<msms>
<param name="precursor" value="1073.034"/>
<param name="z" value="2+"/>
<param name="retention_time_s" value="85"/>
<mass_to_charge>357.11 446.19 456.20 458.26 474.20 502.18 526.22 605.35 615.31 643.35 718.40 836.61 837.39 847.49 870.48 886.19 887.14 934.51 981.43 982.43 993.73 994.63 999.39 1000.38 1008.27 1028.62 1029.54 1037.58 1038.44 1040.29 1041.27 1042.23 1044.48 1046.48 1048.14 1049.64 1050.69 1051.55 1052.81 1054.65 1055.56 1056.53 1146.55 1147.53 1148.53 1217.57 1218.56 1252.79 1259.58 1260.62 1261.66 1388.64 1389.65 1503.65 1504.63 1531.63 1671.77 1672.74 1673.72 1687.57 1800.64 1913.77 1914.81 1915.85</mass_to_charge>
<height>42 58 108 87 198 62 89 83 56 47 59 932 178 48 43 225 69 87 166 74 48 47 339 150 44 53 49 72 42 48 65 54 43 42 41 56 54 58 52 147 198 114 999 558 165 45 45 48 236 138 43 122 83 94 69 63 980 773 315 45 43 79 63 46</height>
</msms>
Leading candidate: SATDVPADELPDSELFLLGR
Confidence: 99%
Mods: none
Formula: C94H149N23O34
Share of listed intensity explained: 73%
Backbone bonds with an ion: 13 of 19
Precursor neutral mass: 2144.053 Da
Marked peaks:
ion	m/z
y4	458.26
y5	605.35
y6	718.40
y7	847.49
y8	934.51
y9	1049.64
y10	1146.55
y11	1259.58
y12	1388.64
y13	1503.65
y15	1671.77
y15^2+	836.61
b5	474.20
b10	999.39
b16	1687.57
b17	1800.64
b18	1913.77
b4-H2O	357.11
b5-H2O	456.20
b10-H2O	981.43
a5	446.19
b9 or y16^2+	886.19
b10-H2O iso1	982.43
b10 iso1	1000.38
y10 iso1	1147.53
y11 iso1	1260.62
y12 iso1	1389.65
y13 iso1	1504.63
y15 iso1	1672.74
b18 iso1	1914.81

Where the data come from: The digesting enzyme was trypsin. Tandem mass spectra were obtained on LTQ Orbitrap Velos. Fragment m/z values are accurate only to about 0.5.